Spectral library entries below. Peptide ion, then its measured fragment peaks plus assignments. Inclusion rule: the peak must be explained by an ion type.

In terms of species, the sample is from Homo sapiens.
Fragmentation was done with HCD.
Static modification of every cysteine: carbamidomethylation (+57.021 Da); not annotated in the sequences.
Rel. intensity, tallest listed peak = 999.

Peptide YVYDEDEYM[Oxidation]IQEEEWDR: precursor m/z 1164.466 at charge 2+
(136.076, 999) (Imm-Y)
(175.119, 324) (y1+)
(235.144, 913) (a2+)
(263.139, 344) (b2+)
(279.098, 134) (internal YD)
(360.104, 109) (internal DED)
(408.139, 110) (internal YDE)
(476.226, 201) (y3+)
(605.268, 133) (y4+)
(734.311, 155) (y5+)
(863.352, 124) (y6+)
(973.399, 83) (y7-H2O+)
(974.390, 74) (y7-NH3+)
(991.409, 171) (y7+)
(1104.501, 102) (y8+)
(1105.499, 123) (y8+ M+1)
(1187.536, 127) (y9-CH4SO+)
(1350.594, 136) (y10-CH4SO+)
(1594.665, 138) (y12-CH4SO+)
(1658.667, 73) (y12+)
(1838.745, 83) (y14-CH4SO+)
Assignment confidence: near certain

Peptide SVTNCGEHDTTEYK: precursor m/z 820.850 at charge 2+
(110.071, 165) (Imm-H)
(129.103, 570) (y1-H2O+)
(130.087, 237) (y1-NH3+)
(136.076, 387) (Imm-Y)
(147.113, 534) (y1+)
(159.113, 928) (a2+)
(187.108, 593) (b2+)
(216.098, 134) (internal TN)
(288.156, 144) (b3+)
(292.166, 124) (y2-H2O+)
(310.176, 893) (y2+)
(421.209, 100) (y3-H2O+)
(439.219, 116) (y3+)
(540.265, 116) (y4+)
(620.254, 148) (y10++)
(641.312, 121) (y5+)
(677.272, 341) (y11++)
(718.791, 96) (y12-H2O++)
(719.284, 202) (y12-NH3++)
(727.795, 999) (y12++)
(756.332, 234) (y6+)
(811.836, 187) (prec-H2O++)
(812.339, 337) (prec-NH3++)
(893.398, 294) (y7+)
(1000.382, 95) (b9+)
(1022.437, 107) (y8+)
(1079.460, 393) (y9+)
(1239.480, 147) (y10+)
(1331.518, 176) (b12+)
(1353.532, 118) (y11+)
(1454.578, 135) (y12+)
Assignment confidence: near certain

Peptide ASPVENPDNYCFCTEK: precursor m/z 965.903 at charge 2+
(120.081, 144) (Imm-F)
(129.102, 362) (y1-H2O+)
(133.043, 143) (Imm-C(cam))
(136.076, 145) (Imm-Y)
(147.113, 252) (y1+)
(238.119, 559) (b3-H2O+)
(256.129, 238) (b3+)
(258.145, 137) (y2-H2O+)
(266.150, 198) (internal SPV-H2O)
(284.160, 85) (internal SPV)
(326.171, 999) (internal PVE)
(327.129, 313) (internal NPD)
(327.204, 155) (a4+)
(355.196, 150) (b4+)
(377.203, 262) (y3+)
(413.204, 195) (internal SPVE)
(440.214, 615) (internal PVEN)
(466.230, 83) (b5-H2O+)
(484.246, 116) (b5+)
(490.194, 202) (internal PDNY)
(537.235, 427) (y4+)
(650.219, 128) (internal PDNYC)
(667.265, 164) (y10++)
(684.300, 354) (y5+)
(844.337, 412) (y6+)
(1007.391, 197) (y7+)
(1121.432, 229) (y8+)
(1236.452, 158) (y9+)
(1333.525, 780) (y10+)
Assignment confidence: near certain

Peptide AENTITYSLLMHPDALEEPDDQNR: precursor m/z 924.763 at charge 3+
(110.072, 108) (Imm-H)
(173.092, 337) (a2+)
(188.103, 129) (internal NT-CO)
(198.087, 196) (internal NT-H2O)
(201.087, 431) (b2+)
(216.098, 265) (internal NT)
(315.129, 217) (b3+)
(398.166, 703) (b4-H2O+)
(416.177, 501) (b4+)
(417.222, 371) (y3+)
(501.265, 155) (a5+)
(511.251, 373) (b5-H2O+)
(529.259, 133) (b5+)
(532.247, 282) (y4+)
(744.325, 478) (y6+)
(759.337, 117) (y13-H2O++)
(768.339, 229) (y13++)
(873.358, 157) (y7+)
(890.398, 172) (y15++)
(890.905, 248) (y15++ M+1)
(946.943, 139) (y16++)
(990.462, 257) (y17++)
(1002.413, 113) (y8+)
(1071.991, 357) (y18++)
(1122.515, 999) (y19++)
(1179.058, 252) (y20++)
(1186.536, 130) (y10+)
(1398.609, 690) (y12+)
(1535.666, 102) (y13+)
Assignment confidence: near certain

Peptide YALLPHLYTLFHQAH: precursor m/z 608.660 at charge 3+
(110.072, 222) (Imm-H)
(120.081, 54) (Imm-F)
(136.076, 956) (Imm-Y)
(156.077, 384) (y1+)
(185.129, 55) (internal AL)
(199.181, 99) (internal LL-CO)
(207.113, 999) (a2+)
(227.114, 125) (y2+)
(227.175, 55) (internal LL)
(235.108, 696) (b2+)
(251.150, 82) (internal HL)
(266.125, 50) (internal HQ)
(298.212, 58) (internal ALL)
(337.162, 82) (y3-H2O+)
(338.144, 51) (y3-NH3+)
(348.192, 672) (b3+)
(355.172, 79) (y3+)
(492.231, 208) (y4+)
(511.266, 49) (internal PHLY)
(633.822, 118) (y10++)
(639.304, 212) (y5+)
(673.346, 52) (y11-H2O++)
(673.845, 65) (y11-H2O++ M+1)
(682.348, 578) (y11++)
(738.891, 91) (y12++)
(739.392, 96) (y12++ M+1)
(752.386, 75) (y6+)
(795.433, 180) (y13++)
(830.954, 64) (y14++)
(831.454, 98) (y14++ M+1)
(853.432, 117) (y7+)
(1016.494, 207) (y8+)
(1129.576, 168) (y9+)
Assignment confidence: near certain